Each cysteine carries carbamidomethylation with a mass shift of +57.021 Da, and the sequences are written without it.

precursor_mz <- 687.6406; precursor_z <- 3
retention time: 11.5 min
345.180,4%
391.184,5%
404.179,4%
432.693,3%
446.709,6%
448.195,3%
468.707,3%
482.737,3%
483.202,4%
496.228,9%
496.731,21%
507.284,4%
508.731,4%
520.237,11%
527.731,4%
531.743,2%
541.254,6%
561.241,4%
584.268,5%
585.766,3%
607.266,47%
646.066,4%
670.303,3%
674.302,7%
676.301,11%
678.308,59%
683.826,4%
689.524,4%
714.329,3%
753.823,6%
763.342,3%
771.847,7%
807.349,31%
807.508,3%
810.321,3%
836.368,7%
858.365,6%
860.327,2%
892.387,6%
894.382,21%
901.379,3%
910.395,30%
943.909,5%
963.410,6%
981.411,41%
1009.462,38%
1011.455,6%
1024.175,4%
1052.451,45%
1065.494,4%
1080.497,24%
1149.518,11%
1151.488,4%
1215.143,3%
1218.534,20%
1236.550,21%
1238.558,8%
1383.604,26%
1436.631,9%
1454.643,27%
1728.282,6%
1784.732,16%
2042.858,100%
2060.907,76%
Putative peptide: VHDDVNETVASSEASEESR
Certainty: 98%
Alternatives: nothing close
PTMs: none | Molecular formula: C81H129N25O38 | Calculated mass: 2059.8930 Da | Share of listed intensity explained: 63% | Bond coverage: 8 of 18 | Neutral mass: 2059.900 Da
Peak assignments:
520.237 y4
607.266 y5
678.308 y6
807.349 y7
404.179 y7^2
894.382 y8
981.411 y9
1052.451 y10
910.395 b8
1009.462 b9
1080.497 b10
584.268 b11^2
1383.604 b13
1454.643 b14
963.410 y9-H2O
892.387 b8-H2O
496.228 b9-H2O^2
531.743 b10-H2O^2
1149.518 b11-H2O
1236.550 b12-H2O
1436.631 b14-H2O
2060.907 prec
345.180 int. VASS

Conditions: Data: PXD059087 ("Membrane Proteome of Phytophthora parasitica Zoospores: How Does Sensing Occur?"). The sample analysed here came from Phytophthora nicotianae. The sample: material: zoospore flagella membrane fraction; time: zoospore stage; medium: V8 liquid medium, then 2% water agar for 7 days, zoospores released in water; extract: membrane-enriched (Mem-PER), SDS-PAGE gel band in-gel tryptic digest. The protease here was trypsin. Measured on timsTOF Pro.